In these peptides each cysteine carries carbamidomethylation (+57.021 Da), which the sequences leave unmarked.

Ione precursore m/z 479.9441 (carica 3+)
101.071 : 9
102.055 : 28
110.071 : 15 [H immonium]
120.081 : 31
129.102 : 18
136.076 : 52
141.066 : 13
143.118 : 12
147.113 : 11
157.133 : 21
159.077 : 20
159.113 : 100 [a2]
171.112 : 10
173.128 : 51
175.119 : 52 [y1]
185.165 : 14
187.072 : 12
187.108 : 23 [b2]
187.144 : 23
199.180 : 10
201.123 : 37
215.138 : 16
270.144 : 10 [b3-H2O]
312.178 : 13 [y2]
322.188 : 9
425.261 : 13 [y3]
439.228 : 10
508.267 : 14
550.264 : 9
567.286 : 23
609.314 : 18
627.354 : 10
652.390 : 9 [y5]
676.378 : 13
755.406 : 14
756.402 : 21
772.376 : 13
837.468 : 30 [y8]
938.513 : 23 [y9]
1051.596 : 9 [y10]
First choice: SVTVLTGGANILHR [0.99]
Modified residues: none | Precursor error: +0.4 ppm | Matched intensity: 35% | Bonds covered: 8 of 13 | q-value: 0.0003 | Observed mass: 1436.810 Da

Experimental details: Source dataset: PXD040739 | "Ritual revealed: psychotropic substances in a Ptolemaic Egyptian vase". Experimental condition: material: archaeological vase residue (pulverized pottery); extract: SDS digest with trypsin (S-Trap). Protein cleavage by trypsin. Mass spectrometer Q Exactive Plus, fragmentation HCD.